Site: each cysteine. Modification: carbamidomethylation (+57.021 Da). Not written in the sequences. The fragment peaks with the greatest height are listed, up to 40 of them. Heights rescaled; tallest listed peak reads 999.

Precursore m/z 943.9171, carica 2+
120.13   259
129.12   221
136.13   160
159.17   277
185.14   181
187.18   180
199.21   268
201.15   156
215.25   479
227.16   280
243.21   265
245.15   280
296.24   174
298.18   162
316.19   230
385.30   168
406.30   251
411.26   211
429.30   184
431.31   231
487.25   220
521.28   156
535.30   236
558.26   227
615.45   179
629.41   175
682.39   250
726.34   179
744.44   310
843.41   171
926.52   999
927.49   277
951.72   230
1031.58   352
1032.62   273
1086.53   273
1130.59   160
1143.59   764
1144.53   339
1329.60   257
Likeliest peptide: ELADEWGCPFFETSAK, probability 99%
PTMs: only the fixed ones
Formula: C85H119N19O28S
Calculated monoisotopic mass: 1885.8193 Da
Share of listed intensity explained: 62%
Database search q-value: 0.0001
From protein: small monomeric GTPase (A0A913XQX9)
Residues: 137-152
Organism: Exaiptasia diaphana
Measured neutral mass: 1885.820 Da
Residues the ladder does not order: E1-L2, A3-D4, P9-F10, T13-K16
Explained peaks: imm(F) = 120.13 | y1-H2O = 129.12 | imm(W) = 159.17 | y2-NH3 = 201.15 | a2 = 215.25 | b2 = 243.21 | b3-H2O = 296.24 | y4 = 406.30 | b4-H2O = 411.26 | b4 = 429.30 | y5 = 535.30 | b5 = 558.26 | y6 = 682.39 | b6-H2O = 726.34 | b6 = 744.44 | y8 = 926.52 | y8 M+1 = 927.49 | y9 = 1086.53 | y10 = 1143.59 | y10 M+1 = 1144.53 | y11 = 1329.60

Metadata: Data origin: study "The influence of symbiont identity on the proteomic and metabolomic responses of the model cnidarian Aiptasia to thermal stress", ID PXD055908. The origin of the sample is Exaiptasia diaphana. Cleavage enzyme: trypsin. Acquisition details: instrument Orbitrap Fusion Lumos, fragmentation HCD. Fragments were measured at unit resolution, so match them within 0.5 m/z.